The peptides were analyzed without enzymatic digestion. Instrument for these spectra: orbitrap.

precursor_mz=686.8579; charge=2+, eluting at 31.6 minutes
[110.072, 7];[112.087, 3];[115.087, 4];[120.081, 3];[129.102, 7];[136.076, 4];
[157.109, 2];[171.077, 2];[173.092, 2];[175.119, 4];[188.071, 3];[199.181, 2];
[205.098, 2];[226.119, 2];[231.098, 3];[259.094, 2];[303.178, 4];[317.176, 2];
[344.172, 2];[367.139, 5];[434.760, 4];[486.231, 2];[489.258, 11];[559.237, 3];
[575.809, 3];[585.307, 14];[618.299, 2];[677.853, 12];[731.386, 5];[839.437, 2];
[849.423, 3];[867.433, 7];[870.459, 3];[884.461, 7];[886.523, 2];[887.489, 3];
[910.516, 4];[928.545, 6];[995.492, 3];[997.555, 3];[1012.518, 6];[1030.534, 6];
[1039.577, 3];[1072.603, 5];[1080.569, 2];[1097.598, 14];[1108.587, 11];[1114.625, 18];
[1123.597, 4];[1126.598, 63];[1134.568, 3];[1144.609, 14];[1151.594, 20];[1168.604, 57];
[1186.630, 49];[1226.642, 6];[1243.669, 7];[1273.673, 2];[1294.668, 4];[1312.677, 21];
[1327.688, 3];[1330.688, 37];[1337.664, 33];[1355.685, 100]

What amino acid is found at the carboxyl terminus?
Tryptophan, symbol W.

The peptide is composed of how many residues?
It has 10 residues.

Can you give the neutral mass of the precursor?
Computed: 1371.701 Da. Method: (m/z − 1.00728) × 2.

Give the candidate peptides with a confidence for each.
EEARRLEQRW (very high)

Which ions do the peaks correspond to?
205.098: y1, 489.258: y3, 618.299: y4, 731.386: y5, 887.489: y6, 1114.625: y8, 1243.669: y9, 259.094: b2, 486.231: b4, 884.461: b7, 1012.518: b8, 344.172: y2-17, 870.459: y6-17, 1097.598: y8-17, 1226.642: y9-17, 867.433: b7-17, 995.492: b8-17, 1151.594: b9-17, 575.809: b9-18^2, 231.098: a2, 677.853: parent-18^2, 112.087: R-17 immonium

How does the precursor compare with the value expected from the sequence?
Computed m/z 686.8576, giving +0.4 ppm error.

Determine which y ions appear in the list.
y1, y3, y4, y5, y6, y8 and y9.